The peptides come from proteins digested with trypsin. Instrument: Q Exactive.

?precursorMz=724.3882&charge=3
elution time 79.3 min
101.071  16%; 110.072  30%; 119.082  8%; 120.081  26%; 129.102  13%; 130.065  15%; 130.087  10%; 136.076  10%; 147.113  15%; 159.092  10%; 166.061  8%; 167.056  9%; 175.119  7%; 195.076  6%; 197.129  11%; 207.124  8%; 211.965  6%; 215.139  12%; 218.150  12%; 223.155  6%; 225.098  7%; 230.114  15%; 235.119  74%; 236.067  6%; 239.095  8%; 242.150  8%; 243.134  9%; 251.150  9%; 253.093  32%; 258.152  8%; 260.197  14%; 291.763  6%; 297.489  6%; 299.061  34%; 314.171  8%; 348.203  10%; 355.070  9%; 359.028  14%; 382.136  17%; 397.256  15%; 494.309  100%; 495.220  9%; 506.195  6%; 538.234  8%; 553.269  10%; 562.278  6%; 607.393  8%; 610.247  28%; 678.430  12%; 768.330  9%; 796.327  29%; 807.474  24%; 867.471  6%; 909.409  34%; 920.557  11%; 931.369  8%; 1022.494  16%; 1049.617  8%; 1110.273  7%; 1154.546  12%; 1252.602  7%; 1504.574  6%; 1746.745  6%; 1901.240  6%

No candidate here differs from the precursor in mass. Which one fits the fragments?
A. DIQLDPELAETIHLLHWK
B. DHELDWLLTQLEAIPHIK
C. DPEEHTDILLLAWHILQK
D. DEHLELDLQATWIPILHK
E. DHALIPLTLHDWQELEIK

DHELDWLLTQLEAIPHIK (B).

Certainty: almost certain, 99%
Explained peaks: 101.071 (immonium Q), 110.072 (immonium H), 129.102 (y1-H2O), 130.087 (y1-NH3), 147.113 (y1), 159.092 (immonium W), 197.129 (internal-LT-H2O), 207.124 (internal-PH-CO), 215.139 (internal-LT), 223.155 (internal-HI-CO), 225.098 (a2), 230.114 (internal-TQ), 235.119 (internal-PH), 242.150 (internal-QL), 243.134 (internal-EL), 251.150 (internal-HI), 253.093 (b2), 260.197 (y2), 314.171 (internal-LEA), 348.203 (internal-IPH), 382.136 (b3), 397.256 (y3), 494.309 (y4), 495.220 (b4), 553.269 (b9-H2O++), 562.278 (b9++), 607.393 (y5), 610.247 (b5), 678.430 (y6), 768.330 (a6), 796.327 (b6), 807.474 (y7), 909.409 (b7), 920.557 (y8), 1022.494 (b8)